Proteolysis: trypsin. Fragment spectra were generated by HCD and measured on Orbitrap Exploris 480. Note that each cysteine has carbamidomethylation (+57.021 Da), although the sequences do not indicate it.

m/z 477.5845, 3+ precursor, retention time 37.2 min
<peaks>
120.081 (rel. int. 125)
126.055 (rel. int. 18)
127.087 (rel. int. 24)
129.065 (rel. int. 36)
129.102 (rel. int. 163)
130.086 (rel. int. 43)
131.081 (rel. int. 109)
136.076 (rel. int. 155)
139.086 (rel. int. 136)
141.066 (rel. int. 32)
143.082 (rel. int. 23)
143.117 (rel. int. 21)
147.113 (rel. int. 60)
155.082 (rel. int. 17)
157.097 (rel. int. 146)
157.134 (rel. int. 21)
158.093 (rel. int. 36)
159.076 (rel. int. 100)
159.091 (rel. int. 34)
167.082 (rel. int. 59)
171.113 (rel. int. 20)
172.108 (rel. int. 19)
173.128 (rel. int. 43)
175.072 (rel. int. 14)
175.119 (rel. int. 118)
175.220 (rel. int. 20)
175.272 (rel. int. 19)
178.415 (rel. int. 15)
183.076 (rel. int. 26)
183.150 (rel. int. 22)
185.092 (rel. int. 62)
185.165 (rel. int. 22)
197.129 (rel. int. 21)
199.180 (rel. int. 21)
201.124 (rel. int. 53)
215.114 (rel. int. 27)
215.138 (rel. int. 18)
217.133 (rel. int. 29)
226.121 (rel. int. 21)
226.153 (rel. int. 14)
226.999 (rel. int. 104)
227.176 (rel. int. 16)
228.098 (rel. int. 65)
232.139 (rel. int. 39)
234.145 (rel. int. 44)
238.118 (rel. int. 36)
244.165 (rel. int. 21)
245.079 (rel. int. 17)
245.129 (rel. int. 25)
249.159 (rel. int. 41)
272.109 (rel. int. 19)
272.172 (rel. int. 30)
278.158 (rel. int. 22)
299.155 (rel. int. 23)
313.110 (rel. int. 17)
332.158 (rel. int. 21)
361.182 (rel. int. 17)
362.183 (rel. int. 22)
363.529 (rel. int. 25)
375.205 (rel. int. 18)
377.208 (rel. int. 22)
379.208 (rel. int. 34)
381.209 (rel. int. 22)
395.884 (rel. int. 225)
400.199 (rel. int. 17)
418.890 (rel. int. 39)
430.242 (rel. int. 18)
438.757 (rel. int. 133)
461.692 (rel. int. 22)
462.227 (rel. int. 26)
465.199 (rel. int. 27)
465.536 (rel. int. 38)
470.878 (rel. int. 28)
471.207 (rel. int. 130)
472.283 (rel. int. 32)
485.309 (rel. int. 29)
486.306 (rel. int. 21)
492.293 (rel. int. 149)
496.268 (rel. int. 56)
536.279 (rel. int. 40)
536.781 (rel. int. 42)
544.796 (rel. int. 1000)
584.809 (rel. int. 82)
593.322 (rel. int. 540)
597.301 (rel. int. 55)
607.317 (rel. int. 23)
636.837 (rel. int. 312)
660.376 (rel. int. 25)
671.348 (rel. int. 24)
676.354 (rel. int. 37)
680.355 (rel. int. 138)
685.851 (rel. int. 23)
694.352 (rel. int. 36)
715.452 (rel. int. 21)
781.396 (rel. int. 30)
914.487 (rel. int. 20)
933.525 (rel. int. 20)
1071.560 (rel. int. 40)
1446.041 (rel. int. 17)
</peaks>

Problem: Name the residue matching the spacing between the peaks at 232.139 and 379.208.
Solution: The observed gap, 147.069, agrees with the residue mass of phenylalanine (F), 147.068.

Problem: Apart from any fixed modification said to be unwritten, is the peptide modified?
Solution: No modification to report.

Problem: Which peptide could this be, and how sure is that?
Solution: ASSPPDRIDIFGR, 99%

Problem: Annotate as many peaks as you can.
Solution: 544.796 [y9²⁺] | 593.322 [y10²⁺] | 636.837 [y11²⁺] | 395.884 [y10³⁺] | 492.293 [y4] | 157.097 [int. SP-CO] | 680.355 [y12²⁺] | 438.757 [y7²⁺] | 120.081 [immonium F] | 175.119 [y1] | 131.081 [a2] | 159.076 [b2] | 584.809 [y10-NH3²⁺] | 228.098 [b3-H2O] | 185.092 [int. SP] | 167.082 [int. SP-H2O] | 496.268 [y8²⁺] | 597.301 [int. PDRID] | 536.781 [y9-NH3²⁺ 13C] | 1071.560 [y9-NH3] | 536.279 [y9-NH3²⁺] | 232.139 [y2] | 158.093 [y1-NH3] | 694.352 [int. PPDRID] | 379.208 [y3] | 141.066 [b2-H2O] | 215.114 [y2-NH3] | 671.348 [y12-H2O²⁺] | 607.317 [y5] | 362.183 [y3-NH3] | 430.242 [y7-NH3²⁺] | 175.072 [int. SS]